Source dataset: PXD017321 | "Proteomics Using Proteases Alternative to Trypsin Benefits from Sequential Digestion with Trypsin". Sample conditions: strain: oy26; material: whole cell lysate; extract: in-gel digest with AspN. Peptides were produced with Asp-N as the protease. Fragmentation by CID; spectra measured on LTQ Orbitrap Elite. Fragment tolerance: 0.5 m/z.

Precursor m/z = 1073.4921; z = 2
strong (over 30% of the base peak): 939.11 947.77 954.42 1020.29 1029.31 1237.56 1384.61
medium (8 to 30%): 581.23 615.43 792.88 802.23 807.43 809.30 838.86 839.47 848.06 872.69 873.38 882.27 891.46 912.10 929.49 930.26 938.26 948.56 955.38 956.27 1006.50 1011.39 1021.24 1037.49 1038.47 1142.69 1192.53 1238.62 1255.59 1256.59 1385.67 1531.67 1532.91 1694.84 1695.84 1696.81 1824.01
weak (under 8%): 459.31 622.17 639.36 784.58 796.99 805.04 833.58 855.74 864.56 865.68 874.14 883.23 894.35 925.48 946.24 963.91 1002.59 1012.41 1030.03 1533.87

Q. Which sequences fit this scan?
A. DLTHNPEFTSIEFYQAYA, probability 99%

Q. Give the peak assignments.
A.
m/z 581.23: b5
m/z 615.43: y5
m/z 807.43: b7
m/z 848.06: b14++
m/z 873.38: y7-H2O
m/z 891.46: y7
m/z 912.10: b15++
m/z 947.77: b16++
m/z 954.42: b8
m/z 955.38: b8 M+1
m/z 1029.31: b17++
m/z 1037.49: b9-H2O
m/z 1192.53: y10
m/z 1237.56: b11-H2O
m/z 1238.62: b11-H2O M+1
m/z 1255.59: b11
m/z 1256.59: b11 M+1
m/z 1384.61: b12
m/z 1385.67: b12 M+1
m/z 1531.67: b13
m/z 1694.84: b14
m/z 1695.84: b14 M+1